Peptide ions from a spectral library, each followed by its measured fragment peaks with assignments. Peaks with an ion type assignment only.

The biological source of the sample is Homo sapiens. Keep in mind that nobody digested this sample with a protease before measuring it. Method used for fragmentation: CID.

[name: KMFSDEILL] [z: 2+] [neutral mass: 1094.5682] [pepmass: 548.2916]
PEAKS
245.1859,0.17 y2|358.2701,0.02 y3|407.2108,0.04 b3|426.2024,0.04 b7++|473.7369,0.03 b8-H2O++|482.7448,0.38 b8++|609.2706,0.03 b5|689.3737,0.02 y6|738.3136,0.07 b6|851.3979,0.74 b7|
949.4713,0.10 y8-H2O|964.4802,1.00 b8
END
Probability: 0.99

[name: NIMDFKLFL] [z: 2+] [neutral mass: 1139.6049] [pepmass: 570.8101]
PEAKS
200.1395,0.21 a2|228.1342,0.14 b2|279.1704,0.04 y2|359.1748,0.06 b3|474.2024,0.06 b4|496.7486,0.03 b8-NH3++|502.3395,0.02 y4-H2O|505.2626,0.06 b8++|520.3495,0.04 y4|621.2703,0.03 b5|
667.4196,0.06 y5|749.3688,0.02 b6|782.4469,0.21 y6|862.4521,0.11 b7|913.4861,1.00 y7|1009.5186,0.18 b8
END
Probability: 0.99